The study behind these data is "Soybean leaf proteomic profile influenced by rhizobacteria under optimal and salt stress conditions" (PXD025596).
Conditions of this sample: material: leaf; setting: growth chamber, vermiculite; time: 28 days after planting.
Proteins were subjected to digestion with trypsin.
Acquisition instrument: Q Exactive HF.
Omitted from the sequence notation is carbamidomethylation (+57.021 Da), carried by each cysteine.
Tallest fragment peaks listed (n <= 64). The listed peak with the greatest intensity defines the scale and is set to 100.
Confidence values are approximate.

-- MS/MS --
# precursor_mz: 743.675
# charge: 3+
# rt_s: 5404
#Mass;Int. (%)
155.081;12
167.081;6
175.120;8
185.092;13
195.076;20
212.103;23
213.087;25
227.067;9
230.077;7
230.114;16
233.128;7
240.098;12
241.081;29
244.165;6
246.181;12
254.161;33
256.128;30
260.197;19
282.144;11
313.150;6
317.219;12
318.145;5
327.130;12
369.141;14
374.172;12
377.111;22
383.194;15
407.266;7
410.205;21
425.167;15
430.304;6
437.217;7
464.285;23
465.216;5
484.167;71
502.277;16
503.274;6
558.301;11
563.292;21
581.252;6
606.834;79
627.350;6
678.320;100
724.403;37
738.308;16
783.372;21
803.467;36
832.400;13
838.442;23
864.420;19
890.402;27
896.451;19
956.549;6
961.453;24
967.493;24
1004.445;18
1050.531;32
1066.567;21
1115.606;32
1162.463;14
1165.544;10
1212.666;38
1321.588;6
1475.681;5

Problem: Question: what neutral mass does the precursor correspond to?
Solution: With 1.00728 as the proton mass, (m/z − 1.00728) × 3 = 2228.003 Da.

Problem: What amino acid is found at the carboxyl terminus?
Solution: Lysine, written K.

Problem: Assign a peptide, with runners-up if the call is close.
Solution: QEEDPRPPDDPDNPYGFLK [confident]

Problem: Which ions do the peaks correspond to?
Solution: y2 +LK at 260.197 | y3 +F at 407.266 | y4 +G at 464.285 | y5 +Y at 627.350 | y6 +P at 724.403 | y7 +N at 838.442 | y9 +PD at 1050.531 | y10 +D at 1165.544 | y15^2 at 864.420 | b2-H2O at 240.098 | b2-NH3 at 241.081 | b3-H2O at 369.141 | b4-H2O at 484.167 | b6-NH3 at 738.308 | b10-NH3 at 1162.463 | b10-H2O^2 at 581.252 | a2 at 230.114 | internal PYG at 318.145 | internal PDN at 327.130 | internal PPDD at 425.167 | internal PYGF at 465.216 | internal PRPPD at 563.292 | internal PRPPDD at 678.320

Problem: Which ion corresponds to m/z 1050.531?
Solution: Identity of m/z 1050.531: y9 - the last 9 residues (PDNPYGFLK), charge 1+.

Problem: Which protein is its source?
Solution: Photosynthetic NDH subunit of subcomplex B 1, chloroplastic (LOC100802136, I1KVM5), residues 88 to 106; number of other genes with the same peptide: 2.